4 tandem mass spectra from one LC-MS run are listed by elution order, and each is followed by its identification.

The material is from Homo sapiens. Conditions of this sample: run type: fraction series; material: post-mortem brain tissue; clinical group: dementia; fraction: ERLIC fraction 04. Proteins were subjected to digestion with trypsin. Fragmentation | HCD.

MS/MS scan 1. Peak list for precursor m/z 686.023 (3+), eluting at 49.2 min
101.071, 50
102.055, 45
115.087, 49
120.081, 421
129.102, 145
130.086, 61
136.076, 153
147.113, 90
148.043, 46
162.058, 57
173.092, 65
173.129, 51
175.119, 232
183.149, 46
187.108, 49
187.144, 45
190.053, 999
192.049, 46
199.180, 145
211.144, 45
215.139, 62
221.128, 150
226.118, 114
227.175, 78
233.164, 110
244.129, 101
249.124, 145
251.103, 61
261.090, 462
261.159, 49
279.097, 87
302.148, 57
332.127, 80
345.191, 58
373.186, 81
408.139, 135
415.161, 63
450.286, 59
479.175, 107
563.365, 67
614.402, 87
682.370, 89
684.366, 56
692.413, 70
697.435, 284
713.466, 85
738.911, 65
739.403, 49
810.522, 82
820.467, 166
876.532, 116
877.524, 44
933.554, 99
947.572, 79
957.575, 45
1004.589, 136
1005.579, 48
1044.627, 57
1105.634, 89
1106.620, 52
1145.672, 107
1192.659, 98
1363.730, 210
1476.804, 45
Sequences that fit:
1. [Acetyl]-M[Oxidation]AATFIGNSTAIQELFKR (99%)
PTMs: acetylation on the N-terminus and oxidation on M1
Source protein: Tubulin beta-4A chain (TUBB4A, P04350)
Location: 363-380
Residues the ladder does not order: T4-F5, G7-N8, F16-K17
Assigned peaks:
101.071, 50 [Q immonium]
102.055, 45 [E immonium]
115.087, 49 [none]
120.081, 421 [F immonium]
129.102, 145 [none]
130.086, 61 [none]
136.076, 153 [none]
147.113, 90 [none]
148.043, 46 [none]
162.058, 57 [a(1)+]
173.092, 65 [int AT]
173.129, 51 [none]
175.119, 232 [y(1)+]
183.149, 46 [none]
187.108, 49 [none]
187.144, 45 [none]
190.053, 999 [b(1)+]
192.049, 46 [none]
199.180, 145 [none]
211.144, 45 [none]
215.139, 62 [none]
221.128, 150 [int TF-CO]
226.118, 114 [int AAT-H2O]
227.175, 78 [none]
233.164, 110 [int FI-CO]
244.129, 101 [int AAT]
249.124, 145 [int TF]
251.103, 61 [none]
261.090, 462 [b(2)+]
261.159, 49 [int FI]
279.097, 87 [none]
302.148, 57 [none]
332.127, 80 [b(3)+]
345.191, 58 [none]
373.186, 81 [none]
408.139, 135 [none]
415.161, 63 [b(4)-H2O+]
450.286, 59 [y(3)+]
479.175, 107 [none]
563.365, 67 [y(4)+]
614.402, 87 [none]
682.370, 89 [y(12)++]
684.366, 56 [none]
692.413, 70 [y(5)+]
697.435, 284 [none]
713.466, 85 [none]
738.911, 65 [y(13)++]
739.403, 49 [none]
810.522, 82 [none]
820.467, 166 [y(6)+]
876.532, 116 [none]
877.524, 44 [none]
933.554, 99 [y(7)+]
947.572, 79 [none]
957.575, 45 [none]
1004.589, 136 [y(8)+]
1005.579, 48 [none]
1044.627, 57 [none]
1105.634, 89 [y(9)+]
1106.620, 52 [none]
1145.672, 107 [none]
1192.659, 98 [y(10)+]
1363.730, 210 [y(12)+]
1476.804, 45 [y(13)+]

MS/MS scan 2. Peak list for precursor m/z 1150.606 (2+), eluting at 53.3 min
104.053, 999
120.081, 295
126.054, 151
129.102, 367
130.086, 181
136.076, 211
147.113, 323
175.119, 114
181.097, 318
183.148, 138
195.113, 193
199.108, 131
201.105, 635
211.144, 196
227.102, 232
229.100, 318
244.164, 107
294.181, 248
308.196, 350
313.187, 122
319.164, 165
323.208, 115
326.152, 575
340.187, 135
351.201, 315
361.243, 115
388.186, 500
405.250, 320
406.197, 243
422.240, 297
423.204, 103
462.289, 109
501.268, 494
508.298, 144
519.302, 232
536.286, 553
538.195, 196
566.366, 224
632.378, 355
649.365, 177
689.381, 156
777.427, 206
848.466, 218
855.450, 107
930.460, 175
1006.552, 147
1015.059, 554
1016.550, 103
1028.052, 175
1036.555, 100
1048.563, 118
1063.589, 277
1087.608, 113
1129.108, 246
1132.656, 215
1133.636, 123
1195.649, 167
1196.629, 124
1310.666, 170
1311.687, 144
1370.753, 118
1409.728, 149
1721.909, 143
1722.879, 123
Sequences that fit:
1. MPPPLPTR[Deamidated]VDFSLAGALNAGFK (99%)
PTMs: citrullination on R8
Source protein: Glial fibrillary acidic protein (GFAP, P14136)
Location: 42-63
Residues the ladder does not order: M1-P2, P6-R8, S12-L13, G15-A16, L17-N18
Assigned peaks:
104.053, 999 [M immonium]
120.081, 295 [F immonium]
126.054, 151 [none]
129.102, 367 [y(1)-H2O+]
130.086, 181 [y(1)-NH3+]
136.076, 211 [none]
147.113, 323 [y(1)+]
175.119, 114 [none]
181.097, 318 [int PT-H2O]
183.148, 138 [int PL-CO]
195.113, 193 [int PP]
199.108, 131 [int PT]
201.105, 635 [a(2)+]
211.144, 196 [int PL]
227.102, 232 [none]
229.100, 318 [b(2)+]
244.164, 107 [none]
294.181, 248 [y(2)+]
308.196, 350 [int PPL]
313.187, 122 [int LAGA]
319.164, 165 [none]
323.208, 115 [none]
326.152, 575 [b(3)+]
340.187, 135 [none]
351.201, 315 [y(3)+]
361.243, 115 [none]
388.186, 500 [none]
405.250, 320 [int PPPL]
406.197, 243 [none]
422.240, 297 [y(4)+]
423.204, 103 [b(4)+]
462.289, 109 [none]
501.268, 494 [none]
508.298, 144 [none]
519.302, 232 [none]
536.286, 553 [b(5)+]
538.195, 196 [none]
566.366, 224 [none]
632.378, 355 [none]
649.365, 177 [y(6)+]
689.381, 156 [none]
777.427, 206 [y(8)+]
848.466, 218 [y(9)+]
855.450, 107 [none]
930.460, 175 [none]
1006.552, 147 [none]
1015.059, 554 [none]
1016.550, 103 [none]
1028.052, 175 [y(20)-NH3++]
1036.555, 100 [y(20)++]
1048.563, 118 [y(11)+]
1063.589, 277 [none]
1087.608, 113 [none]
1129.108, 246 [none]
1132.656, 215 [none]
1133.636, 123 [none]
1195.649, 167 [y(12)+]
1196.629, 124 [none]
1310.666, 170 [y(13)+]
1311.687, 144 [none]
1370.753, 118 [none]
1409.728, 149 [y(14)+]
1721.909, 143 [none]
1722.879, 123 [none]

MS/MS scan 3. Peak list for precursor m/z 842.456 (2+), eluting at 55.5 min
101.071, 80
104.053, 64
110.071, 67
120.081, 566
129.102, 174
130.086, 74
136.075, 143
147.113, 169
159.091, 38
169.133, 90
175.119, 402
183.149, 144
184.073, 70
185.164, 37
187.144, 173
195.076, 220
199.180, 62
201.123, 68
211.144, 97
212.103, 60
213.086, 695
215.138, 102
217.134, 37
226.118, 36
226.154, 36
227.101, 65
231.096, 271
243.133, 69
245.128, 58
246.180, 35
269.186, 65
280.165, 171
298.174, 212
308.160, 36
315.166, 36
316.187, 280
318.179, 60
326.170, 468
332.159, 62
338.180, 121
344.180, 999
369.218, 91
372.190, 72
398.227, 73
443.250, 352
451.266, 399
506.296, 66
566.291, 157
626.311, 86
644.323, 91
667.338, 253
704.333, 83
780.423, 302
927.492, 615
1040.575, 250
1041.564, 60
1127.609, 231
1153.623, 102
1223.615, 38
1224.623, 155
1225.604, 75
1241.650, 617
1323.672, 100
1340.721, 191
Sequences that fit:
1. [Acetyl]-STLVNSLFLTDLYR (99%)
PTMs: acetylation on the N-terminus
Source protein: Septin-4 (SEPTIN4, O43236)
Location: 158-171
Residues the ladder does not order: S1-T2
Assigned peaks:
101.071, 80 [none]
104.053, 64 [none]
110.071, 67 [none]
120.081, 566 [F immonium]
129.102, 174 [none]
130.086, 74 [none]
136.075, 143 [Y immonium]
147.113, 169 [none]
159.091, 38 [none]
169.133, 90 [none]
175.119, 402 [y(1)+]
183.149, 144 [none]
184.073, 70 [none]
185.164, 37 [none]
187.144, 173 [int TL-CO]
195.076, 220 [none]
199.180, 62 [none]
201.123, 68 [int SL]
211.144, 97 [none]
212.103, 60 [none]
213.086, 695 [b(2)-H2O+]
215.138, 102 [int TL]
217.134, 37 [none]
226.118, 36 [none]
226.154, 36 [none]
227.101, 65 [none]
231.096, 271 [b(2)+]
243.133, 69 [none]
245.128, 58 [none]
246.180, 35 [none]
269.186, 65 [none]
280.165, 171 [none]
298.174, 212 [none]
308.160, 36 [none]
315.166, 36 [int NSL]
316.187, 280 [a(3)+]
318.179, 60 [none]
326.170, 468 [b(3)-H2O+]
332.159, 62 [none]
338.180, 121 [y(2)+]
344.180, 999 [b(3)+]
369.218, 91 [none]
372.190, 72 [none]
398.227, 73 [none]
443.250, 352 [b(4)+]
451.266, 399 [y(3)+]
506.296, 66 [none]
566.291, 157 [y(4)+]
626.311, 86 [b(6)-H2O+]
644.323, 91 [b(6)+]
667.338, 253 [y(5)+]
704.333, 83 [none]
780.423, 302 [y(6)+]
927.492, 615 [y(7)+]
1040.575, 250 [y(8)+]
1041.564, 60 [none]
1127.609, 231 [y(9)+]
1153.623, 102 [none]
1223.615, 38 [none]
1224.623, 155 [y(10)-NH3+]
1225.604, 75 [none]
1241.650, 617 [y(10)+]
1323.672, 100 [none]
1340.721, 191 [y(11)+]

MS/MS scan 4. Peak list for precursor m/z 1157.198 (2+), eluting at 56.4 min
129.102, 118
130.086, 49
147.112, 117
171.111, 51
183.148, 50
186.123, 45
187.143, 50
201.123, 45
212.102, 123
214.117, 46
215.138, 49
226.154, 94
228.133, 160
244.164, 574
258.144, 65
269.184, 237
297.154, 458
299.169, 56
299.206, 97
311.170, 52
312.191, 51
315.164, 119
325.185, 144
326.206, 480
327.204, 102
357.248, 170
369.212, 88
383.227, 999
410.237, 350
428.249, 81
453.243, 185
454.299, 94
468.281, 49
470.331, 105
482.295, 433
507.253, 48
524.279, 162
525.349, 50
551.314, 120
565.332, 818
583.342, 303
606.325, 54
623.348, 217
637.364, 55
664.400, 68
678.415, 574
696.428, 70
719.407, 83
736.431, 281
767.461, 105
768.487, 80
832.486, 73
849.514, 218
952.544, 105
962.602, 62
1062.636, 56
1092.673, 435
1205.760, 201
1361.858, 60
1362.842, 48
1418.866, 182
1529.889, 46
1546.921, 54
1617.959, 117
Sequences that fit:
1. [Acetyl]-LLGGVTIAQGGVLPNIQAVLLPK (99%)
PTMs: acetylation on the N-terminus
Residues the ladder does not order: L1-L2, G11-V12, P14-I16, Q17-V19
Assigned peaks:
129.102, 118 [y(1)-H2O+]
130.086, 49 [y(1)-NH3+]
147.112, 117 [y(1)+]
171.111, 51 [int LG]
183.148, 50 [none]
186.123, 45 [none]
187.143, 50 [int TI-CO]
201.123, 45 [int VT]
212.102, 123 [int PN]
214.117, 46 [int GGV]
215.138, 49 [int TI]
226.154, 94 [y(2)-H2O+]
228.133, 160 [int NI]
244.164, 574 [y(2)+]
258.144, 65 [int GVT]
269.184, 237 [b(2)+]
297.154, 458 [none]
299.169, 56 [int QAV]
299.206, 97 [none]
311.170, 52 [none]
312.191, 51 [none]
315.164, 119 [int GGVT]
325.185, 144 [int LPN]
326.206, 480 [b(3)+]
327.204, 102 [none]
357.248, 170 [y(3)+]
369.212, 88 [none]
383.227, 999 [b(4)+]
410.237, 350 [none]
428.249, 81 [none]
453.243, 185 [int PNIQ]
454.299, 94 [a(5)+]
468.281, 49 [none]
470.331, 105 [y(4)+]
482.295, 433 [b(5)+]
507.253, 48 [none]
524.279, 162 [int PNIQA]
525.349, 50 [none]
551.314, 120 [none]
565.332, 818 [b(6)-H2O+]
583.342, 303 [b(6)+]
606.325, 54 [none]
623.348, 217 [int PNIQAV]
637.364, 55 [none]
664.400, 68 [none]
678.415, 574 [b(7)-H2O+]
696.428, 70 [b(7)+]
719.407, 83 [none]
736.431, 281 [none]
767.461, 105 [b(8)+]
768.487, 80 [y(7)+]
832.486, 73 [none]
849.514, 218 [none]
952.544, 105 [b(10)+]
962.602, 62 [none]
1062.636, 56 [none]
1092.673, 435 [y(10)+]
1205.760, 201 [y(11)+]
1361.858, 60 [none]
1362.842, 48 [none]
1418.866, 182 [y(14)+]
1529.889, 46 [y(15)-NH3+]
1546.921, 54 [y(15)+]
1617.959, 117 [y(16)+]